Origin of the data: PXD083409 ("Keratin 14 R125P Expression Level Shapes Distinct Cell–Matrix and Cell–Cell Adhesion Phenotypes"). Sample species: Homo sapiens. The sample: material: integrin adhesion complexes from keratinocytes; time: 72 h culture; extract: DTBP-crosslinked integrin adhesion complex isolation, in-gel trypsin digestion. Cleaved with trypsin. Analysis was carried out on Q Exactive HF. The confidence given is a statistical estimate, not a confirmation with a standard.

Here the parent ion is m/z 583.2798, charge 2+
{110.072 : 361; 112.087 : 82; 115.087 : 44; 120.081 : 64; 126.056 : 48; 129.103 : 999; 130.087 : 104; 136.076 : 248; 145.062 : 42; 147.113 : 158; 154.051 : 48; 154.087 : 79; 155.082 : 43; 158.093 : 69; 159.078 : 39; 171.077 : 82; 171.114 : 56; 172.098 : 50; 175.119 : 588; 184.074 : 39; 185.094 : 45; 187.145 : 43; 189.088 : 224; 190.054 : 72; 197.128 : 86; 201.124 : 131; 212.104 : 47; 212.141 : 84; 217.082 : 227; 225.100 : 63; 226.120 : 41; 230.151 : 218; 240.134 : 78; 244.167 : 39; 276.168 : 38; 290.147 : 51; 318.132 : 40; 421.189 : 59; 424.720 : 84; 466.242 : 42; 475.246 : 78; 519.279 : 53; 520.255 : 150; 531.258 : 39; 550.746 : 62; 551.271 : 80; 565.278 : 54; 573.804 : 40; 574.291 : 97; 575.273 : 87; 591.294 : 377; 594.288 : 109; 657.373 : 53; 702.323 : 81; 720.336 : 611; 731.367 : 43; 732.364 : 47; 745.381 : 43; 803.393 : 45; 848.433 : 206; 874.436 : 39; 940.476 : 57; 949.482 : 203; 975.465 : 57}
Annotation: 175.119 [y1], 290.147 [y2], 421.189 [y3], 520.255 [y4], 591.294 [y5], 720.336 [y6], 848.433 [y7], 424.720 [y7++], 949.482 [y8], 475.246 [y8++], 217.082 [b2], 318.132 [b3], 575.273 [b5], 745.381 [b7], 158.093 [y1-NH3], 702.323 [y6-H2O], 466.242 [y8-H2O++], 531.258 [y9-NH3++], 189.088 [a2], 171.114 [int(AV)], 212.141 [int(TK-H2O)], 230.151 [int(TK)], 112.087 [Imm-R-NH3]
Suggested sequence: SETKEAVMDR (confident, 99%)
Mods: none
Theoretical neutral mass: 1164.5445 Da
Matched intensity: 48%
Bond coverage: 8 of 9
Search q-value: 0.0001
Protein: Laminin subunit alpha-3 (LAMA3, Q16787)
Residues the ladder does not order: S1-E2